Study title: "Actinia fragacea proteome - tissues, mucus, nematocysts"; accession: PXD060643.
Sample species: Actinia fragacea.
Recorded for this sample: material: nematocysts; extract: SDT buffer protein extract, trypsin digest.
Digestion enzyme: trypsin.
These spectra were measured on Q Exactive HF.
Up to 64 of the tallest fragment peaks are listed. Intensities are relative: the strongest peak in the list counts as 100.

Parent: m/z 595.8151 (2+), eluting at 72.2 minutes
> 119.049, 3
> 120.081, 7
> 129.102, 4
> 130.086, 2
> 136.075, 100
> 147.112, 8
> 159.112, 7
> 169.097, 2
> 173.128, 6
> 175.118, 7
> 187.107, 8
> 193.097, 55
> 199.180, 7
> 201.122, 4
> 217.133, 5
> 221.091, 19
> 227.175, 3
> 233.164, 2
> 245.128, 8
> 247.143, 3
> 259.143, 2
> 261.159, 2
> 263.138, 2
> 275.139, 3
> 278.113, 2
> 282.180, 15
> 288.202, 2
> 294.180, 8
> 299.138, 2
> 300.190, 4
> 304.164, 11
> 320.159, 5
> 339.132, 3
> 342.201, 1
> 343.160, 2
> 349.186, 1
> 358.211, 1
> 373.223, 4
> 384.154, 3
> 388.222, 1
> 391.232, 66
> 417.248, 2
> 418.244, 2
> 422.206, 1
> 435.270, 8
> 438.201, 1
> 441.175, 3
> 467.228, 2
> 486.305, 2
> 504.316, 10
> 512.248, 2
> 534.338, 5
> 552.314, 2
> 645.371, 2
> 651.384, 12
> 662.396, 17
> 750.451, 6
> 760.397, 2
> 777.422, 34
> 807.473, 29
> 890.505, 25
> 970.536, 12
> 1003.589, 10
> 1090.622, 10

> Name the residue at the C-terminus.
K = lysine.

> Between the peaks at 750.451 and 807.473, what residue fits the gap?
Subtraction gives 57.022, which matches the residue mass of glycine (G) (57.021).

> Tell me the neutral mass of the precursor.
1189.616 Da, where the mass equals 2 times (m/z − 1.00728).

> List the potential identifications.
{"GYYGVFLPFK": "99%"}

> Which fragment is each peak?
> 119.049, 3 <unknown>
> 120.081, 7 <Imm-F>
> 129.102, 4 <y1-H2O>
> 130.086, 2 <y1-NH3>
> 136.075, 100 <Imm-Y>
> 147.112, 8 <y1>
> 159.112, 7 <unknown>
> 169.097, 2 <unknown>
> 173.128, 6 <unknown>
> 175.118, 7 <unknown>
> 187.107, 8 <unknown>
> 193.097, 55 <a2>
> 199.180, 7 <unknown>
> 201.122, 4 <unknown>
> 217.133, 5 <internal PF-CO>
> 221.091, 19 <b2>
> 227.175, 3 <unknown>
> 233.164, 2 <internal FL-CO>
> 245.128, 8 <internal PF>
> 247.143, 3 <internal VF>
> 259.143, 2 <unknown>
> 261.159, 2 <internal FL>
> 263.138, 2 <unknown>
> 275.139, 3 <unknown>
> 278.113, 2 <unknown>
> 282.180, 15 <unknown>
> 288.202, 2 <unknown>
> 294.180, 8 <y2>
> 299.138, 2 <unknown>
> 300.190, 4 <unknown>
> 304.164, 11 <internal GVF>
> 320.159, 5 <internal YGV>
> 339.132, 3 <unknown>
> 342.201, 1 <unknown>
> 343.160, 2 <unknown>
> 349.186, 1 <unknown>
> 358.211, 1 <internal FLP>
> 373.223, 4 <y3-H2O>
> 384.154, 3 <b3>
> 388.222, 1 <unknown>
> 391.232, 66 <y3>
> 417.248, 2 <internal GVFL>
> 418.244, 2 <unknown>
> 422.206, 1 <unknown>
> 435.270, 8 <unknown>
> 438.201, 1 <unknown>
> 441.175, 3 <b4>
> 467.228, 2 <internal YGVF>
> 486.305, 2 <y4-H2O>
> 504.316, 10 <y4>
> 512.248, 2 <unknown>
> 534.338, 5 <unknown>
> 552.314, 2 <unknown>
> 645.371, 2 <unknown>
> 651.384, 12 <y5>
> 662.396, 17 <unknown>
> 750.451, 6 <y6>
> 760.397, 2 <unknown>
> 777.422, 34 <unknown>
> 807.473, 29 <y7>
> 890.505, 25 <unknown>
> 970.536, 12 <y8>
> 1003.589, 10 <unknown>
> 1090.622, 10 <unknown>

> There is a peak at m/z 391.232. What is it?
You are looking at y3 at m/z 391.232, which corresponds to the last 3 residues (PFK), charge 1+.